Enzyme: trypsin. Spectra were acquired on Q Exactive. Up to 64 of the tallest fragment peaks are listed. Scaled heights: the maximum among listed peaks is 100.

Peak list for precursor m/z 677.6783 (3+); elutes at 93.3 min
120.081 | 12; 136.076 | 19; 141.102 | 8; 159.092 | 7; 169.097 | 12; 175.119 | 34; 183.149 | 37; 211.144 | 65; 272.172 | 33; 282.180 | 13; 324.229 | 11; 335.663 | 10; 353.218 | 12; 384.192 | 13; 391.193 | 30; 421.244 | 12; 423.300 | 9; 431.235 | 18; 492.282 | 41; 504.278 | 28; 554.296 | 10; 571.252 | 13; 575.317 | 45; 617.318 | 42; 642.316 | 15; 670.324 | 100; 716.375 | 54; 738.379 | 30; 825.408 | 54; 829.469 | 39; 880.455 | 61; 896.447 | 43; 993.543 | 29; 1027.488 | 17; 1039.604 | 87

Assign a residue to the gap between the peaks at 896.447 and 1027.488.
Measured gap 131.041 versus residue mass 131.040: a match to methionine (M).

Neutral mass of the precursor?
A neutral mass of 2030.013 Da follows from (m/z − 1.00728) × 3.

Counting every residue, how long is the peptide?
Number of residues: 20.

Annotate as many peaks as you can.
y1 +R 175.12, y3 +SE 391.19, y4 +L 504.28, y5 +A 575.32, y6 +Y 738.38, y7 +S 825.41, y8 +A 896.45, y9 +M 1027.49, b4 421.24, b5 +A 492.28, int LPA 282.18, int PALA 353.22, Y immonium 136.08

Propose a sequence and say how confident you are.
(-17.03)-QVLPALAAEGAMASYALSER (near certain, 99%)

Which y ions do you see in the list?
y1, y3, y4, y5, y6, y7, y8 and y9.

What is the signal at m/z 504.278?
The peak at m/z 504.278 is assigned to y4, which represents the last 4 residues (LSER), charge 1+.

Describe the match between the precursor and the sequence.
The calculated m/z is 677.6787, so the error is -0.6 ppm.